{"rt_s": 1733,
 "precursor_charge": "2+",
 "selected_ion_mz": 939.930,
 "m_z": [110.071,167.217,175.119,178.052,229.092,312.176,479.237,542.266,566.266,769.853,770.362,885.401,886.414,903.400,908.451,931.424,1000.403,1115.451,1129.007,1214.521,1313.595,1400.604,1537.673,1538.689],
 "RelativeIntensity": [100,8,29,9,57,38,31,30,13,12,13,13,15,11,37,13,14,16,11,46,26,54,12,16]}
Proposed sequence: (cam)-NGLHSVVDDDLDTEHR
Posterior probability: 70%
Neutral mass: 1877.845 Da
Explained peaks: imm. H 110.071, y(1) 175.119, b(2) 229.092, y(2) 312.176, b(4) 479.237, y(4) 542.266, b(5) 566.266, y(7) 885.401, precursor-NH3 2+ 931.424, y(9) 1115.451, y(10) 1214.521, y(11) 1313.595, y(12) 1400.604, y(13) 1537.673

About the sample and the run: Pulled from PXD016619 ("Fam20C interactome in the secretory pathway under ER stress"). The material is from Homo sapiens. Recorded for this sample: strain: HepG2; material: cells; genotype: FLAG-tagged Fam20C overexpression; extract: anti-FLAG immunoprecipitation, in-gel digest. Digestion protease: trypsin. MS/MS on Q Exactive, fragmentation by HCD.